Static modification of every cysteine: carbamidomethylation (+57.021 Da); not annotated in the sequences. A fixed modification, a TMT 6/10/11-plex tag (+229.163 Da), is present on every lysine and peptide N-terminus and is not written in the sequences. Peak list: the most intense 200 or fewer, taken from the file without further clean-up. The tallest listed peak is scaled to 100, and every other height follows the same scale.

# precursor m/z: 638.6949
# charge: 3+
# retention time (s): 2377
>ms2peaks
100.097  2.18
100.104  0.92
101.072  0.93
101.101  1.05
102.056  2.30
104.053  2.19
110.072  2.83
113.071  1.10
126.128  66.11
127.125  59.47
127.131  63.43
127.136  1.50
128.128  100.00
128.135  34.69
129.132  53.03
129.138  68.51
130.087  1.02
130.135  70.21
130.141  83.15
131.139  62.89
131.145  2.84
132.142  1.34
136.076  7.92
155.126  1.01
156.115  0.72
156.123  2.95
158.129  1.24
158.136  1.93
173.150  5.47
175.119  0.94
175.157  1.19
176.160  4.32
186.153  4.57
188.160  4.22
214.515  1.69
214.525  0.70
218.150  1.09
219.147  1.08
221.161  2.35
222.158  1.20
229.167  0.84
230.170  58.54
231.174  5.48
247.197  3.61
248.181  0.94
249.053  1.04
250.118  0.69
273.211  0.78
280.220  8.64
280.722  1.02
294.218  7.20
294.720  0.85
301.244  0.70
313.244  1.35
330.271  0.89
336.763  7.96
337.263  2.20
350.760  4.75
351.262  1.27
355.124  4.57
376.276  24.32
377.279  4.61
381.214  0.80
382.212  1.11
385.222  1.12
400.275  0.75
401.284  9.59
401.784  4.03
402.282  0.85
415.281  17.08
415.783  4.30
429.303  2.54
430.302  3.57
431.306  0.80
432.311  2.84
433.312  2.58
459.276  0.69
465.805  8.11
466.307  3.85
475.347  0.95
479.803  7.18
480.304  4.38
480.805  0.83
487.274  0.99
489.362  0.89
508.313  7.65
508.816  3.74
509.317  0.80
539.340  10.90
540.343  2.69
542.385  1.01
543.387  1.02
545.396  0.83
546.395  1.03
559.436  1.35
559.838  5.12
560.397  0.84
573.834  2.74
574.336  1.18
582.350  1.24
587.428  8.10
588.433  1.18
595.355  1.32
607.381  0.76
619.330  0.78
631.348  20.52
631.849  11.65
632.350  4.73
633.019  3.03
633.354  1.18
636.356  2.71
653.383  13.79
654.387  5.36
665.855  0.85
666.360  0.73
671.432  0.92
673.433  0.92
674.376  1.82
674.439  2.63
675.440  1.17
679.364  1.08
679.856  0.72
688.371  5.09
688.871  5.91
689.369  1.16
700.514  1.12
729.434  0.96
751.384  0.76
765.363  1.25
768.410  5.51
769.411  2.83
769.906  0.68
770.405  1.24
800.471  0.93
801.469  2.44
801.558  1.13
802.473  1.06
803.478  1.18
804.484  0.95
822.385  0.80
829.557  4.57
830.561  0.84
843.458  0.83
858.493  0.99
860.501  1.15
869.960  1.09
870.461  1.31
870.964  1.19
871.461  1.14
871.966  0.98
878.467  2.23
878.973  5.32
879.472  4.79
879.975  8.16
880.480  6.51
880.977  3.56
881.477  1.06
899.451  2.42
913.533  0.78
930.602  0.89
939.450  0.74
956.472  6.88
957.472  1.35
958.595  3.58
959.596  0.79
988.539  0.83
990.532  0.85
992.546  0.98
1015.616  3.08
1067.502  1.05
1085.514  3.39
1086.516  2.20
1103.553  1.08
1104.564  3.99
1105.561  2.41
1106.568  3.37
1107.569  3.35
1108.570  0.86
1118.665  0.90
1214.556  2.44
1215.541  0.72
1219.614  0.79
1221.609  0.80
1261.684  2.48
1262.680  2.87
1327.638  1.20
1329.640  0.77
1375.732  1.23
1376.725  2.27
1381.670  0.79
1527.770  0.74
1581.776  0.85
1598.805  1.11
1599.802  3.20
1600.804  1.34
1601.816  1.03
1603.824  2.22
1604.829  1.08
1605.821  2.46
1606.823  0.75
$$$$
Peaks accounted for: 102.06 [immonium E]; 104.05 [immonium M]; 126.13 [reporter]; 127.13 [reporter]; 127.13 [reporter]; 127.14 [reporter]; 128.13 [reporter]; 128.14 [reporter]; 129.13 [reporter]; 129.14 [reporter]; 130.14 [reporter]; 130.14 [reporter]; 131.14 [reporter]; 131.15 [reporter]; 132.14 [reporter 13C]; 136.08 [immonium Y]; 230.17 [cleaved tag]; 231.17 [cleaved tag 13C]; 294.22 [b1²⁺]; 294.72 [b1²⁺ 13C]; 350.76 [b2²⁺]; 351.26 [b2²⁺ 13C]; 376.28 [y1]; 377.28 [y1 13C]; 415.28 [b3²⁺]; 415.78 [b3²⁺ 13C]; 479.80 [b4²⁺]; 480.30 [b4²⁺ 13C]; 480.81 [b4²⁺ 13C2]; 508.31 [b5²⁺]; 508.82 [b5²⁺ 13C]; 509.32 [b5²⁺ 13C2]; 539.34 [y2]; 540.34 [y2 13C]; 559.44 [a1]; 573.83 [b6²⁺]; 574.34 [b6²⁺ 13C]; 587.43 [b1]; 588.43 [b1 13C]; 631.35 [b7²⁺]; 631.85 [b7²⁺ 13C]; 632.35 [b7²⁺ 13C2]; 633.02 [parent-NH3³⁺]; 633.35 [parent-NH3³⁺ 13C]; 636.36 [y3-NH3]; 653.38 [y3]; 654.39 [y3 13C]; 679.36 [b8-H2O²⁺]; 679.86 [b8-NH3²⁺]; 688.37 [b8²⁺]; 688.87 [b8²⁺ 13C]; 689.37 [b8²⁺ 13C2]; 700.51 [b2]; 751.38 [y4-NH3]; 768.41 [y4]; 769.41 [y4 13C]; 801.56 [a3]; 829.56 [b3]; 830.56 [b3 13C]; 899.45 [y5]; 930.60 [a4]; 939.45 [y6-NH3]; 956.47 [y6]; 957.47 [y6 13C]; 958.60 [b4]; 959.60 [b4 13C]; 1015.62 [b5]; 1067.50 [y7-H2O]; 1085.51 [y7]; 1086.52 [y7 13C]; 1214.56 [y8]; 1261.68 [b7]; 1262.68 [b7 13C]; 1327.64 [y9]; 1375.73 [b8]
Best candidate: KLEEGMDNYK
Confidence: 99%
Modified residues: only the fixed ones; Error: +4.8 ppm; Bonds covered: 9 of 9; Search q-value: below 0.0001

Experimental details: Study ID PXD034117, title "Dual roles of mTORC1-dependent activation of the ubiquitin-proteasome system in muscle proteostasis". The sample analysed here came from Mus musculus. Conditions of this sample: material: skeletal muscle. Protein cleavage by trypsin. The data come from Q Exactive HF.